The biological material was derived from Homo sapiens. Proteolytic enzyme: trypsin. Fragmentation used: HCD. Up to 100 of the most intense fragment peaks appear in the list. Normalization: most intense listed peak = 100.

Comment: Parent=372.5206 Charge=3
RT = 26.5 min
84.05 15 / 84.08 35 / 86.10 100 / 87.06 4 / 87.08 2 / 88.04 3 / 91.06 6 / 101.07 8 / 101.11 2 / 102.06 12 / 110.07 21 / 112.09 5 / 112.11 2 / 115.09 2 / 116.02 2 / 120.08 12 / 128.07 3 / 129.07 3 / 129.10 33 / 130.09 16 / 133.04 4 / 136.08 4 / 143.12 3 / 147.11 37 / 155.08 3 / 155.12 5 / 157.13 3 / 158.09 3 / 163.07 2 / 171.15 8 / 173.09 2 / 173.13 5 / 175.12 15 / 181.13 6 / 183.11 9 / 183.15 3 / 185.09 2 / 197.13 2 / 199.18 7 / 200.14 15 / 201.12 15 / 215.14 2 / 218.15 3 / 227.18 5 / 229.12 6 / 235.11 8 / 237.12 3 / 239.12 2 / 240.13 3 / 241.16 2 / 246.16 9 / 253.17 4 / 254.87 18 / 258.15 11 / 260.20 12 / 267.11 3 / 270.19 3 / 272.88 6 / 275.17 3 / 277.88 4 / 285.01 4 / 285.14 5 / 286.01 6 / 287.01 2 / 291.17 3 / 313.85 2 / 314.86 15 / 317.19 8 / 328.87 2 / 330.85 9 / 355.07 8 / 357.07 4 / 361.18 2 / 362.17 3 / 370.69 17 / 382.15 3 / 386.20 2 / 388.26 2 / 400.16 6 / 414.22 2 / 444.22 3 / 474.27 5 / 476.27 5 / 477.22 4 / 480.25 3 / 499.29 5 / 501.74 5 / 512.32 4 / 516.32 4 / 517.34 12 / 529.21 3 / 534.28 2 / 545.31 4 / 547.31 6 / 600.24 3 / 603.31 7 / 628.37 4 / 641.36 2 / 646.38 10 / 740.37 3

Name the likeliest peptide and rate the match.
LDFHEAQQK, 99%

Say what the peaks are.
86.10: L/I immonium
147.11: y1
84.08: K-NH3 immonium
129.10: y1-H2O
110.07: H immonium
370.69: y6²⁺
130.09: y1-NH3
201.12: a2
84.05: E-H2O immonium
102.06: E immonium
120.08: F immonium
258.15: y2-NH3
101.07: Q immonium
603.31: y5
229.12: b2
400.16: DFH internal
474.27: y4
501.74: y8²⁺
529.21: DFHE internal
444.22: y7²⁺
88.04: D immonium
740.37: y6
275.17: y2
362.17: y6-NH3²⁺
101.11: K immonium
386.20: y3-NH3

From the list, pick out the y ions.
y1, y2, y4, y5, y6, y7 and y8.